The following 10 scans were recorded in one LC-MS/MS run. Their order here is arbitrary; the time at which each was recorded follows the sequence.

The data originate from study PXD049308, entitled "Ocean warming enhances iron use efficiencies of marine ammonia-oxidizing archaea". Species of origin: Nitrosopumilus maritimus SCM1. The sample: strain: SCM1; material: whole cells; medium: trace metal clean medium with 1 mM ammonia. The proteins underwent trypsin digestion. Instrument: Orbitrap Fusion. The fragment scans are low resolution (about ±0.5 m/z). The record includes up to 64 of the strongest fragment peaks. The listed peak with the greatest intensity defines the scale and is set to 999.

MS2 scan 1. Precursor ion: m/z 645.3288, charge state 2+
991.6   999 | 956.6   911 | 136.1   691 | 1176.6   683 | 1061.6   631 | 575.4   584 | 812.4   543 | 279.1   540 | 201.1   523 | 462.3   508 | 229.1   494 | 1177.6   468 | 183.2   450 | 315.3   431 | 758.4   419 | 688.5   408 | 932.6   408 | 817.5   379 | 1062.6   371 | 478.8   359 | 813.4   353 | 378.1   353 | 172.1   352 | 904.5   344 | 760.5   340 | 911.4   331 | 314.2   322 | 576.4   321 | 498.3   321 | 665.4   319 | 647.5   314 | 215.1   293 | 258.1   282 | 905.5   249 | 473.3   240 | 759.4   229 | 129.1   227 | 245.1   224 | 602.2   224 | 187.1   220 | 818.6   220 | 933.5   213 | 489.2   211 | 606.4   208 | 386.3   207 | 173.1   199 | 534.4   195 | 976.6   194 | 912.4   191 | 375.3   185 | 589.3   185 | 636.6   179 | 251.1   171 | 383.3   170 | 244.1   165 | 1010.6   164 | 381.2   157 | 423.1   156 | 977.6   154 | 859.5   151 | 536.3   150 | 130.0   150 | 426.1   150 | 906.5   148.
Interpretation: LDEDEILSVEK
Estimated probability: 99%
Other contenders: -
Fragment ions: {"129.1": "y1-H2O", "201.1": "a2", "229.1": "b2", "258.1": "y2-H2O", "375.3": "y3", "462.3": "y4", "473.3": "b4", "575.4": "y5", "602.2": "b5", "636.6": "precursor-H2O^2", "688.5": "y6", "817.5": "y7", "818.6": "y7+i", "932.6": "y8", "933.5": "y8+i", "1061.6": "y9", "1062.6": "y9+i", "1176.6": "y10", "1177.6": "y10+i"}
Retention time: 25.6 min

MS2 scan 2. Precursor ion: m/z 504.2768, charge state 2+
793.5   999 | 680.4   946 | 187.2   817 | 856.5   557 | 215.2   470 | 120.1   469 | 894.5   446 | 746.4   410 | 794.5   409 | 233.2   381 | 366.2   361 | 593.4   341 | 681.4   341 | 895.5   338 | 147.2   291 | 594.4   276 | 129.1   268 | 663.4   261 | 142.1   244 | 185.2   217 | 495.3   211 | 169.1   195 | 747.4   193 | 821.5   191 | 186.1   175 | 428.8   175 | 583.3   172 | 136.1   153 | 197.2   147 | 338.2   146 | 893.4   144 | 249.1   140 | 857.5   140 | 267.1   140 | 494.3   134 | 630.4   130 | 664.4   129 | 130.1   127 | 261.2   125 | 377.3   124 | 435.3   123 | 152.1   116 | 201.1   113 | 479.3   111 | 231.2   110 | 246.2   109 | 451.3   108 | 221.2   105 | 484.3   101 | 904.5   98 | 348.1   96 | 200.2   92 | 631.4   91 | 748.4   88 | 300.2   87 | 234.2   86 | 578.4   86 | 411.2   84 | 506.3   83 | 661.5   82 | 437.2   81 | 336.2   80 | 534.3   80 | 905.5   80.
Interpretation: LTISSEMVK
Estimated probability: 99%
Other contenders: -
Fragment ions: {"147.2": "y1", "187.2": "a2", "197.2": "b2-H2O", "215.2": "b2", "246.2": "y2", "377.3": "y3", "484.3": "b5-H2O", "495.3": "precursor-H2O^2", "506.3": "y4", "593.4": "y5", "663.4": "y6-NH3", "664.4": "y6-NH3+i", "680.4": "y6", "681.4": "y6+i", "793.5": "y7", "794.5": "y7+i", "894.5": "y8"}
Retention time: 18.9 min

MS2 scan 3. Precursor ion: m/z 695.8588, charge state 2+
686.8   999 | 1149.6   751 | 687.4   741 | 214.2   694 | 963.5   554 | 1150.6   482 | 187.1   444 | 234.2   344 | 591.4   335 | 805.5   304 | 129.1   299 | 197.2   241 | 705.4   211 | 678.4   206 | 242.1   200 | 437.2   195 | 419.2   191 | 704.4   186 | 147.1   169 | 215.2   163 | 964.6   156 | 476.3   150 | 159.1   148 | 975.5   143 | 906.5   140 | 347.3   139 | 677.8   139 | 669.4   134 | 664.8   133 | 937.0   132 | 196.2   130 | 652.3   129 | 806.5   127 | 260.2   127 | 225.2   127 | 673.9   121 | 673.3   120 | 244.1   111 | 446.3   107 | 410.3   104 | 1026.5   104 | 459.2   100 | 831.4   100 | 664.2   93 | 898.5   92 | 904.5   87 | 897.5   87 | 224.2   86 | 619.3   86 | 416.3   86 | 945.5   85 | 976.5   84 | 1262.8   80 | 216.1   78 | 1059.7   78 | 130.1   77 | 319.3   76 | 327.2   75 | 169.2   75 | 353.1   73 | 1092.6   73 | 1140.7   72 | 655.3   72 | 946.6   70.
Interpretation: QIGEGTTIDEISK
Estimated probability: 99%
Other contenders: -
Fragment ions: {"129.1": "y1-H2O", "147.1": "y1", "214.2": "a2", "224.2": "b2-H2O", "225.2": "b2-NH3", "234.2": "y2", "242.1": "b2", "347.3": "y3", "410.3": "b4-H2O", "459.2": "y4-NH3", "476.3": "y4", "591.4": "y5", "669.4": "b7-H2O", "686.8": "precursor-H2O^2", "704.4": "y6", "805.5": "y7", "806.5": "y7+i", "897.5": "b9-H2O", "898.5": "b9-NH3", "906.5": "y8", "945.5": "y9-H2O", "963.5": "y9", "964.6": "y9+i", "1026.5": "b10-H2O", "1092.6": "y10", "1140.7": "b11-NH3", "1149.6": "y11", "1150.6": "y11+i", "1262.8": "y12"}
Retention time: 17.8 min

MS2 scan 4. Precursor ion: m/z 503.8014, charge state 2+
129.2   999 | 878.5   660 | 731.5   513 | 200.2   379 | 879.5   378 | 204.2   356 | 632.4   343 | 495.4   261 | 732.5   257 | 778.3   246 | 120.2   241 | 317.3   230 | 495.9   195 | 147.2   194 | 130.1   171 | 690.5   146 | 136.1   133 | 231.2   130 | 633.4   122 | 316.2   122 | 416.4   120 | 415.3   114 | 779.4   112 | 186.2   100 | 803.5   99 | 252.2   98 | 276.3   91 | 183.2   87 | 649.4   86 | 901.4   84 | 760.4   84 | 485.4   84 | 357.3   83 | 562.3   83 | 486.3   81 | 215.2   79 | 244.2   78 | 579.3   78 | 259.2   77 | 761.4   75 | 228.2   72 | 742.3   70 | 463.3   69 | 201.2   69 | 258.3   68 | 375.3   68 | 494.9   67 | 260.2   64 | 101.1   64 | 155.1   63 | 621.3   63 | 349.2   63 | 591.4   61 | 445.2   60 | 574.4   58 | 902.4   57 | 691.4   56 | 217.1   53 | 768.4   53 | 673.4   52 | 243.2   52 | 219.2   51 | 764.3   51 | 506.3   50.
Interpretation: KFVSEVIGK
Estimated probability: 99%
Other contenders: -
Fragment ions: {"101.1": "a1", "120.2": "immonium F", "129.2": "y1-H2O", "147.2": "y1", "186.2": "y2-H2O", "204.2": "y2", "258.3": "b2-H2O", "259.2": "b2-NH3", "276.3": "b2", "317.3": "y3", "357.3": "b3-H2O or y7-H2O^2", "375.3": "b3", "416.4": "y4", "445.2": "b4-NH3", "494.9": "precursor-H2O^2", "574.4": "b5-NH3", "591.4": "b5", "632.4": "y6", "633.4": "y6+i", "673.4": "b6-NH3", "690.5": "b6", "691.4": "b6+i", "731.5": "y7", "732.5": "y7+i", "803.5": "b7", "878.5": "y8", "879.5": "y8+i"}
Retention time: 11.9 min

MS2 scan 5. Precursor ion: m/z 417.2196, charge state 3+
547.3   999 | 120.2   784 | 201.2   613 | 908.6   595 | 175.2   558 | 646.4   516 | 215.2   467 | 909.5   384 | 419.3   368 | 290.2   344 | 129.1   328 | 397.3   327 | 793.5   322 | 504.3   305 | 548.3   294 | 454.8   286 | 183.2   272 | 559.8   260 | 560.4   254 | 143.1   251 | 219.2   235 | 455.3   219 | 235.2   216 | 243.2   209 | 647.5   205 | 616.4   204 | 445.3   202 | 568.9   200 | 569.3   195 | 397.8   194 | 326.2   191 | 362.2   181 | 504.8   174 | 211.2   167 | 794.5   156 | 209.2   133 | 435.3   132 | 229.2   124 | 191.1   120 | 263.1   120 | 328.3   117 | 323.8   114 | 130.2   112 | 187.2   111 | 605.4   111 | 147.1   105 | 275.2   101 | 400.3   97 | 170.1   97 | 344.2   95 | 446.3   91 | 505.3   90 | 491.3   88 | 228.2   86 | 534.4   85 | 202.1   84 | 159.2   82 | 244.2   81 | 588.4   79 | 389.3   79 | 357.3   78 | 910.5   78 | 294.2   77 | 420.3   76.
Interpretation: IEVDFVKEDR
Estimated probability: 99%
Other contenders: -
Fragment ions: {"120.2": "immonium F", "175.2": "y1", "215.2": "a2", "243.2": "b2", "290.2": "y2", "323.8": "y5^2", "397.3": "y6^2", "419.3": "y3", "420.3": "y3+i", "454.8": "y7^2", "504.3": "y8^2", "547.3": "y4", "548.3": "y4+i", "568.9": "y9^2", "646.4": "y5", "647.5": "y5+i", "793.5": "y6", "794.5": "y6+i", "908.6": "y7", "909.5": "y7+i"}
Retention time: 18.8 min

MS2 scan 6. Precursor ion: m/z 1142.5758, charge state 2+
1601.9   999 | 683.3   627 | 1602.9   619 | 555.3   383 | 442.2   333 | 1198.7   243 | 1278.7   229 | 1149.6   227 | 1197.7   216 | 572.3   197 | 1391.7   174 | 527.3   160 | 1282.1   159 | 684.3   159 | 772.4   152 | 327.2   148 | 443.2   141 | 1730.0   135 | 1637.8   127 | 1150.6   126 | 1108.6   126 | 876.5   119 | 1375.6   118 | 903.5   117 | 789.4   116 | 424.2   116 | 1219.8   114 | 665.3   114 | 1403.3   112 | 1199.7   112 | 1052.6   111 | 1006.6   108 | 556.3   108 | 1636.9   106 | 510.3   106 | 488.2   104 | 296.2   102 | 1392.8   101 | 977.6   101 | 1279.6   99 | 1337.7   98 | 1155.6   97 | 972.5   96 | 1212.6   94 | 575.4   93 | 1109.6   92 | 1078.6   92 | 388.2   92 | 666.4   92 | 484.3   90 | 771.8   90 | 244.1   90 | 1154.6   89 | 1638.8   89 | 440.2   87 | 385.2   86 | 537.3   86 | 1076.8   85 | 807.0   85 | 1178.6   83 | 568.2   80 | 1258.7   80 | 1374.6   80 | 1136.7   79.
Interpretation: DPNDLQPILEATTMDELLQK
Estimated probability: 99%
Other contenders: -
Fragment ions: {"327.2": "b3", "388.2": "y3", "424.2": "b4-H2O", "442.2": "b4", "484.3": "y4-NH3", "527.3": "a5", "537.3": "b5-H2O", "555.3": "b5", "556.3": "b5+i", "575.4": "y10^2", "665.3": "b6-H2O", "683.3": "b6", "684.3": "b6+i", "876.5": "y7", "977.6": "y8", "1006.6": "b9", "1078.6": "y9", "1149.6": "y10", "1150.6": "y10+i", "1178.6": "a11", "1278.7": "y11", "1279.6": "y11+i", "1374.6": "y12-NH3", "1391.7": "y12", "1392.8": "y12+i", "1601.9": "y14", "1602.9": "y14+i", "1637.8": "b15-NH3", "1638.8": "b15-NH3+i", "1730.0": "y15"}
Retention time: 51.3 min

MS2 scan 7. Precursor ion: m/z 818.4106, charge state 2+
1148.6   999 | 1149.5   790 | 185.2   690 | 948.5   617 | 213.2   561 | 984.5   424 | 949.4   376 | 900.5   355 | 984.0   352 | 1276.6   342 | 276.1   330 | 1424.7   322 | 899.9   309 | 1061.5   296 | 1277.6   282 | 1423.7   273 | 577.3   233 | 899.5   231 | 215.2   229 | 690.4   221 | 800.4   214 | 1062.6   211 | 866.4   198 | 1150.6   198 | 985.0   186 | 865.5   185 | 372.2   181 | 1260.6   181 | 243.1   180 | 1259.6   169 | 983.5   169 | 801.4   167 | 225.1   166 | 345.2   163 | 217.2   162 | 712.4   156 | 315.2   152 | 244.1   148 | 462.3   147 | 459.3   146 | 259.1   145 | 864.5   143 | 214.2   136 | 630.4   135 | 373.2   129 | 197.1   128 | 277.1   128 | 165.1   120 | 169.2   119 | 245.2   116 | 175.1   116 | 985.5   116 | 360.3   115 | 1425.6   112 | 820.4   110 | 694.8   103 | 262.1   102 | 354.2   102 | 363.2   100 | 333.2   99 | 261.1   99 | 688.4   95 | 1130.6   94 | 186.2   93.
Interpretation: VLFQSIEELDEADK
Estimated probability: 99%
Other contenders: -
Fragment ions: {"185.2": "a2", "213.2": "b2", "262.1": "y2", "315.2": "y3-H2O", "333.2": "y3", "360.3": "b3", "462.3": "y4", "577.3": "y5", "688.4": "b6", "690.4": "y6", "712.4": "y12^2", "800.4": "b7-NH3", "948.5": "y8", "949.4": "y8+i", "1061.5": "y9", "1062.6": "y9+i", "1130.6": "y10-H2O", "1148.6": "y10", "1149.5": "y10+i", "1259.6": "y11-NH3", "1276.6": "y11", "1277.6": "y11+i", "1423.7": "y12"}
Retention time: 37.6 min

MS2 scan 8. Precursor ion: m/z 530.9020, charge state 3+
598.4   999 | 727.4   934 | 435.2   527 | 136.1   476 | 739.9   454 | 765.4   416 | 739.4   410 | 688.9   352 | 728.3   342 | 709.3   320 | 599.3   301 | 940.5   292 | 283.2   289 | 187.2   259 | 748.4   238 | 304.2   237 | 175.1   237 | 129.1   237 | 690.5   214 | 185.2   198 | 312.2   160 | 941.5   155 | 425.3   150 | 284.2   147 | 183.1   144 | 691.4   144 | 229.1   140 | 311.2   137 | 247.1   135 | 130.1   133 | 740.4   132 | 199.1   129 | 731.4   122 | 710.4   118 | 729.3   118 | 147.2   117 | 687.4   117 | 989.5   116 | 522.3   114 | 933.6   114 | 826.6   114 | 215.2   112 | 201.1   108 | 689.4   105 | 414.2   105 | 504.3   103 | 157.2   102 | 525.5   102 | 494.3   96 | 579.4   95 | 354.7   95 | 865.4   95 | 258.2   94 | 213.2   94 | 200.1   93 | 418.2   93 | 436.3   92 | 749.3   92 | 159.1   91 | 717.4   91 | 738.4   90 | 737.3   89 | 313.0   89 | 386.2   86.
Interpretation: YFNPEGGVEYMER
Estimated probability: 99%
Other contenders: -
Fragment ions: {"136.1": "immonium Y", "157.2": "y1-H2O", "175.1": "y1", "283.2": "a2", "304.2": "y2", "311.2": "b2", "354.7": "b6^2", "418.2": "y3-NH3", "425.3": "b3", "435.2": "y3", "436.3": "y3+i", "494.3": "a4", "504.3": "b4-H2O", "522.3": "b4", "598.4": "y4", "599.3": "y4+i", "727.4": "y5", "728.3": "y5+i", "765.4": "b7", "826.6": "y6", "940.5": "y8", "941.5": "y8+i"}
Retention time: 27.9 min

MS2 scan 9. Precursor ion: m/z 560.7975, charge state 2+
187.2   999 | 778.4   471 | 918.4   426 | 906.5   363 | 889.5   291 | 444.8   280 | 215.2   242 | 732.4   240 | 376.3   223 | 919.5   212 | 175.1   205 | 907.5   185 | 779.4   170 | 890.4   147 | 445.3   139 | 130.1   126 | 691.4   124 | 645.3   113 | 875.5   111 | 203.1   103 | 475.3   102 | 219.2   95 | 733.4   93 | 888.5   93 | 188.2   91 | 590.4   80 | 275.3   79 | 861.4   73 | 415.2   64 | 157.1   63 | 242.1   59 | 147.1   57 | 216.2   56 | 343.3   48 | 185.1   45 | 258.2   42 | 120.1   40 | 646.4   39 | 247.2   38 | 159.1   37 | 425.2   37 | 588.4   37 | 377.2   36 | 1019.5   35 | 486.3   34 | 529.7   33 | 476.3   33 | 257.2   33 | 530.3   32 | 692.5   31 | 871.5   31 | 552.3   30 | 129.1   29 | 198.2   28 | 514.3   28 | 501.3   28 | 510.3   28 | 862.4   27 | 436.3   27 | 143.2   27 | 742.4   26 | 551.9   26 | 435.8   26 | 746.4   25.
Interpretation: TLQSTDVTQK
Estimated probability: 99%
Other contenders: -
Fragment ions: {"129.1": "y1-H2O", "130.1": "y1-NH3", "147.1": "y1", "187.2": "a2", "215.2": "b2", "257.2": "y2-H2O", "258.2": "y2-NH3", "275.3": "y2", "343.3": "b3", "376.3": "y3", "377.2": "y3+i", "444.8": "y8-H2O^2", "475.3": "y4", "476.3": "y4+i", "510.3": "y9^2", "514.3": "b5-NH3", "551.9": "precursor-H2O^2", "590.4": "y5", "691.4": "y6", "692.5": "y6+i", "778.4": "y7", "779.4": "y7+i", "888.5": "y8-H2O", "889.5": "y8-NH3", "890.4": "y8-NH3+i", "906.5": "y8", "907.5": "y8+i"}
Retention time: 5.9 min

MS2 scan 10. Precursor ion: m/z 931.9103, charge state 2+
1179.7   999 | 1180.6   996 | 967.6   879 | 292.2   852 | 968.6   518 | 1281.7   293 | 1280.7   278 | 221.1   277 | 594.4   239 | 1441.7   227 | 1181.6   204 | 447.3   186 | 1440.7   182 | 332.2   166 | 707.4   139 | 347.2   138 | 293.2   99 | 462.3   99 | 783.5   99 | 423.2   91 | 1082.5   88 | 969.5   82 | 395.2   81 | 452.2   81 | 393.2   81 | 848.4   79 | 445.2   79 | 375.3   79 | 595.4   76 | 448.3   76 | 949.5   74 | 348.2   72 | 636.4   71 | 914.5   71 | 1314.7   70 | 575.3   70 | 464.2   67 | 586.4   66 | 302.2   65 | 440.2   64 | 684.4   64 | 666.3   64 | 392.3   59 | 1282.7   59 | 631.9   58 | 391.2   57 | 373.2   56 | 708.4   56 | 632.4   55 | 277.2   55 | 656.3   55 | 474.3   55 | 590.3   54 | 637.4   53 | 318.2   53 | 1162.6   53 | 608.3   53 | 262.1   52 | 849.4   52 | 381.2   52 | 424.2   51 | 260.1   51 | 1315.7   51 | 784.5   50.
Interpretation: YGAMC[Carbamidomethyl]TPDPYLFDGQK
Estimated probability: 99%
Other contenders: -
Fragment ions: {"221.1": "b2", "292.2": "b3", "332.2": "y3", "395.2": "a4", "423.2": "b4", "447.3": "y4", "448.3": "y4+i", "590.3": "y10^2", "594.4": "y5", "595.4": "y5+i", "631.9": "y11-H2O^2", "656.3": "a6", "666.3": "b6-H2O", "684.4": "b6", "707.4": "y6", "708.4": "y6+i", "949.5": "y8-H2O", "967.6": "y8", "968.6": "y8+i", "1082.5": "y9", "1162.6": "y10-NH3", "1179.7": "y10", "1280.7": "y11", "1440.7": "y12"}
Retention time: 32.6 min